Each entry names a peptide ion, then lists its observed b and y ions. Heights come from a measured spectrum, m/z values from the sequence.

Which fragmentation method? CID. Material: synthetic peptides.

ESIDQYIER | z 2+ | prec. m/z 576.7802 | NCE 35
175.119;2261 [y1]
217.082;362 [b2]
304.162;10000 [y2]
330.166;247 [b3]
354.687;283 [y5(2+)]
412.201;619 [y6(2+)]
417.246;9814 [y3]
445.193;756 [b4]
468.743;2666 [y7(2+)]
512.259;524 [y8(2+)]
580.309;1208 [y4]
708.367;4133 [y5]
736.315;249 [b6]
823.394;6968 [y6]
849.399;275 [b7]
936.479;1194 [y7]
978.441;346 [b8]
1023.511;104 [y8]

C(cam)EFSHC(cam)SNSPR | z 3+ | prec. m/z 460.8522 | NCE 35
175.119;253 [y1]
237.127;33 [y4(2+)]
272.172;410 [y2]
290.081;858 [b2]
331.124;439 [b5(2+)]
359.204;559 [y3]
360.658;1110 [y6(2+)]
411.139;728 [b6(2+)]
429.188;927 [y7(2+)]
437.149;734 [b3]
454.655;10000 [b7(2+)]
472.704;1998 [y8(2+)]
511.676;208 [b8(2+)]
524.181;85 [b4]
546.238;3616 [y9(2+)]
555.192;141 [b9(2+)]
560.279;4597 [y5]
603.719;152 [b10(2+)]
610.759;798 [y10(2+)]
661.240;407 [b5]
720.309;659 [y6]
821.271;24 [b6]
857.368;20 [y7]
908.303;15 [b7]
944.400;17 [y8]

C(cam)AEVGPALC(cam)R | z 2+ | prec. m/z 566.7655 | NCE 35
175.119;233 [y1]
232.075;1159 [b2]
308.665;81 [y5(2+)]
335.150;1251 [y2]
337.176;124 [y6(2+)]
361.118;6104 [b3]
386.710;142 [y7(2+)]
448.234;614 [y3]
451.232;331 [y8(2+)]
460.186;3694 [b4]
486.750;116 [y9(2+)]
517.208;2021 [b5]
519.271;123 [y4]
614.260;52 [b6]
616.324;3911 [y5]
673.345;10000 [y6]
685.297;358 [b7]
772.413;3901 [y7]
798.381;717 [b8]
901.456;2156 [y8]
958.412;387 [b9]
972.493;125 [y9]

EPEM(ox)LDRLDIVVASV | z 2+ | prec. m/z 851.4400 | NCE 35
276.155;424 [y3]
356.145;26 [b3]
375.224;909 [y4]
474.292;966 [y5]
486.298;29 [y9(2+)]
500.742;21 [b8(2+)]
503.181;44 [b4]
543.811;56 [y10(2+)]
558.255;282 [b9(2+)]
587.376;194 [y6]
600.353;1009 [y11(2+)]
614.798;2347 [b10(2+)]
616.265;150 [b5]
664.332;7729 [b11(2+)]
673.871;23 [y12(2+)]
702.403;119 [y7]
713.866;10000 [b12(2+)]
731.292;211 [b6]
738.392;89 [y13(2+)]
749.385;5503 [b13(2+)]
792.901;3281 [b14(2+)]
815.487;150 [y8]
887.393;249 [b7]
971.588;178 [y9]
1000.477;522 [b8]
1086.615;101 [y10]
1115.504;814 [b9]
1199.699;206 [y11]
1228.588;3096 [b10]
1327.656;3887 [b11]
1346.735;26 [y12]
1426.725;1531 [b12]
1497.762;221 [b13]
1584.794;9 [b14]

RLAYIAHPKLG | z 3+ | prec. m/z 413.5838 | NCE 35
159.113;10 [y3(2+)]
171.118;11 [b3(2+)]
189.123;804 [y2]
207.639;142 [y4(2+)]
252.650;118 [b4(2+)]
270.192;443 [b2]
276.169;3662 [y5(2+)]
309.192;240 [b5(2+)]
311.687;1404 [y6(2+)]
317.218;1726 [y3]
341.230;1108 [b3]
368.229;511 [y7(2+)]
414.271;34 [y4]
449.761;101 [y8(2+)]
461.767;128 [b8(2+)]
485.279;168 [y9(2+)]
504.293;6968 [b4]
525.814;4548 [b9(2+)]
541.821;191 [y10(2+)]
551.330;2250 [y5]
582.356;326 [b10(2+)]
617.377;4431 [b5]
622.367;2362 [y6]
688.414;10000 [b6]
735.451;190 [y7]
825.473;1208 [b7]
898.515;47 [y8]
922.526;4 [b8]
969.552;60 [y9]
1050.621;4 [b9]
1082.636;12 [y10]

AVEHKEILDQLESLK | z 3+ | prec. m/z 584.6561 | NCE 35
171.113;519 [b2]
174.118;3 [y3(2+)]
219.111;14 [b4(2+)]
260.197;206 [y2]
283.158;28 [b5(2+)]
295.181;31 [y5(2+)]
300.155;299 [b3]
347.229;2435 [y3]
347.680;2435 [b6(2+)]
359.211;294 [y6(2+)]
404.222;2485 [b7(2+)]
416.724;529 [y7(2+)]
437.214;749 [b4]
473.266;1075 [y8(2+)]
476.271;2952 [y4]
518.277;8530 [b9(2+)]
529.808;345 [y9(2+)]
565.309;767 [b5]
589.356;2505 [y5]
594.330;98 [y10(2+)]
638.848;982 [b11(2+)]
658.377;1969 [y11(2+)]
694.352;1630 [b6]
703.370;1941 [b12(2+)]
717.414;6113 [y6]
726.906;5728 [y12(2+)]
746.886;751 [b13(2+)]
791.428;10000 [y13(2+)]
803.428;1283 [b14(2+)]
807.436;2467 [b7]
832.441;9526 [y7]
840.962;375 [y14(2+)]
920.520;1239 [b8]
945.525;2834 [y8]
1035.547;488 [b9]
1058.609;531 [y9]
1163.605;114 [b10]
1187.652;647 [y10]
1276.690;25 [b11]
1315.747;297 [y11]